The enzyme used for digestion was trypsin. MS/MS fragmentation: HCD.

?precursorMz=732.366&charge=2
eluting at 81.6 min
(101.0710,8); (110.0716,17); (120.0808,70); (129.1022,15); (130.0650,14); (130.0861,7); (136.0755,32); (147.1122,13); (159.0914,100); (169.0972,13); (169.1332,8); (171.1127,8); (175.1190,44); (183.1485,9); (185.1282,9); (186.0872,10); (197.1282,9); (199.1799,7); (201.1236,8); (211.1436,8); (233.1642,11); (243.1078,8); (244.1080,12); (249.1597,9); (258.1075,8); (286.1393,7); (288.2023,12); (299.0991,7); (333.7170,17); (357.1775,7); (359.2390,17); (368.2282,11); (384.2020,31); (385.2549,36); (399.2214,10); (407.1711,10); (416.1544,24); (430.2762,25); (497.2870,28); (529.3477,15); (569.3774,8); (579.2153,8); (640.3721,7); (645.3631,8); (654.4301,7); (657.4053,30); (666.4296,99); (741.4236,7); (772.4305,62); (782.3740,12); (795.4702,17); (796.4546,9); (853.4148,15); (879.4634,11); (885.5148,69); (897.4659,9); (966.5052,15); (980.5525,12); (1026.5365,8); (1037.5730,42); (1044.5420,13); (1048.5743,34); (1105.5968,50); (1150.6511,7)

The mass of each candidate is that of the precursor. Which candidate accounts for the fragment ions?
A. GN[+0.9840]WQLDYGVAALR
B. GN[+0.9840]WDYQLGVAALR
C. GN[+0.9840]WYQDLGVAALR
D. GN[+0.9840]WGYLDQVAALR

D
Counting the matched b and y ions gives 6 for A, 6 for B, 6 for C and 12 for D.

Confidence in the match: fairly high, 95%
Labelled peaks: {"101.0710": "immonium Q", "136.0755": "immonium Y", "159.0914": "immonium W", "171.1127": "int. VA", "175.1190": "y1", "185.1282": "int. AL", "244.1080": "int. WG", "288.2023": "y2", "357.1775": "int. LDQ", "359.2390": "y3", "407.1711": "int. WGY", "416.1544": "b4", "430.2762": "y4", "529.3477": "y5", "579.2153": "b5", "640.3721": "y6-NH3", "657.4053": "y6", "772.4305": "y7", "885.5148": "y8", "1048.5743": "y9", "1105.5968": "y10"}